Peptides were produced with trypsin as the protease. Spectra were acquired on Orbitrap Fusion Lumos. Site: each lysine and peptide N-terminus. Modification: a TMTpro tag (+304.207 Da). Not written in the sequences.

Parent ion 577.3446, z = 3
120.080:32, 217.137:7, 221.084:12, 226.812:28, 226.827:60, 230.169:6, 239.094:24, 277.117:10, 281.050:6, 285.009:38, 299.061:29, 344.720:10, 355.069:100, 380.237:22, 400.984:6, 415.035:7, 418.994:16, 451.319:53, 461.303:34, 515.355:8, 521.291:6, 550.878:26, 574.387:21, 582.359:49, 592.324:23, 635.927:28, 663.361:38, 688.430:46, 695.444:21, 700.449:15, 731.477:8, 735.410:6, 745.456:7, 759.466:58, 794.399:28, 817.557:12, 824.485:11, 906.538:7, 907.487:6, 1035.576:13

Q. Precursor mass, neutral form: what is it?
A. 1729.012 Da, found by subtracting 1.00728 from the m/z and multiplying the difference by 3.

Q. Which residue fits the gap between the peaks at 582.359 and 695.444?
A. The spacing of 113.085 matches leucine or isoleucine (L/I), whose residue mass is 113.084.

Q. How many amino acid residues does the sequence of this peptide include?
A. Peptide length = 10 residues.

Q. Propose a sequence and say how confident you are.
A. GVLNAFELMK - 0.99

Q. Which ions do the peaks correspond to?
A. 120.08 [imm F] | 451.32 [y1] | 461.30 [b2] | 574.39 [b3] | 582.36 [y2] | 688.43 [b4] | 695.44 [y3] | 731.48 [a5] | 759.47 [b5] | 824.49 [y4] | 906.54 [b6] | 1035.58 [b7]

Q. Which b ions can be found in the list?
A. b2, b3, b4, b5, b6 and b7.

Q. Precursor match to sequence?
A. The computed m/z is 577.3437; the error is therefore +1.5 ppm.

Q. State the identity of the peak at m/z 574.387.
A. The peak at m/z 574.387 is b3: the first 3 residues (GVL), charge 1+.

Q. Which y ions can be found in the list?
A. y1, y2, y3 and y4.